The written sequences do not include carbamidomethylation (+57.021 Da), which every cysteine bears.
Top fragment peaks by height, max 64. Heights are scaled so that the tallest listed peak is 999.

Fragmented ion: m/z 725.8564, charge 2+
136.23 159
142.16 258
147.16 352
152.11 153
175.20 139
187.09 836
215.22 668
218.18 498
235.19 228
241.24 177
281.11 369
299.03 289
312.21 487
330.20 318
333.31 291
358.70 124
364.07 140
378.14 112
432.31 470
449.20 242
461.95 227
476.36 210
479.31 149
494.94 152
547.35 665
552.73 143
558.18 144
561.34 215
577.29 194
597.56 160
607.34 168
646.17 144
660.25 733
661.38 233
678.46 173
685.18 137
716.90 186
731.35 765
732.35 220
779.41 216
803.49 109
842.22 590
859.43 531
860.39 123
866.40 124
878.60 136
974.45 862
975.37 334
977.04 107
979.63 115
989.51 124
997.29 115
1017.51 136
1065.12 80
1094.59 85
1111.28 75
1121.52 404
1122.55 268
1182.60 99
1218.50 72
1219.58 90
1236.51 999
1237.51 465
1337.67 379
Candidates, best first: {"LTDFDQAIDVDAK": "99%"}
Calculated monoisotopic mass: 1449.6987 Da | Error: -0.3 ppm | Matched intensity: 65% | Bonds covered: 12 of 12 | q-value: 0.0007 | Source protein: Apolipoprotein Bb, tandem duplicate 1 isoform X1 (apobb.1, A0A8M2B7H0) | Protein positions: 2974-2986 | Species: Danio rerio | Observed mass: 1449.698 Da | Stretches of unproven order: none
Explained peaks:
136.23 159 ?
142.16 258 ?
147.16 352 y1
152.11 153 ?
175.20 139 ?
187.09 836 a2
215.22 668 b2
218.18 498 y2
235.19 228 ?
241.24 177 ?
281.11 369 ?
299.03 289 ?
312.21 487 b3-H2O
330.20 318 b3
333.31 291 y3
358.70 124 ?
364.07 140 ?
378.14 112 ?
432.31 470 y4
449.20 242 a4
461.95 227 ?
476.36 210 ?
479.31 149 ?
494.94 152 ?
547.35 665 y5
552.73 143 ?
558.18 144 ?
561.34 215 y10 2+
577.29 194 ?
597.56 160 ?
607.34 168 ?
646.17 144 ?
660.25 733 y6
661.38 233 y6 13C
678.46 173 ?
685.18 137 ?
716.90 186 precursor-H2O 2+
731.35 765 y7
732.35 220 y7 13C
779.41 216 ?
803.49 109 ?
842.22 590 ?
859.43 531 y8
860.39 123 y8 13C
866.40 124 ?
878.60 136 ?
974.45 862 y9
975.37 334 y9 13C
977.04 107 ?
979.63 115 ?
989.51 124 ?
997.29 115 ?
1017.51 136 ?
1065.12 80 ?
1094.59 85 ?
1111.28 75 ?
1121.52 404 y10
1122.55 268 y10 13C
1182.60 99 ?
1218.50 72 y11-H2O
1219.58 90 y11-NH3
1236.51 999 y11
1237.51 465 y11 13C
1337.67 379 y12

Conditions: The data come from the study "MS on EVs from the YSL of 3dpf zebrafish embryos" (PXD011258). The sample originates from Danio rerio. Embryos dissociated with collagenase I; exosomes isolated from supernatant by ultracentrifugation; GFP-trap enrichment; nanoLC C18 100 min gradient on Orbitrap Fusion, HCD with ion trap MS2. Conditions of this sample: material: extracellular vesicles. The proteins had been digested by trypsin. Fragmentation by HCD; spectra measured on LTQ Orbitrap. Fragment tolerance: 0.5 m/z.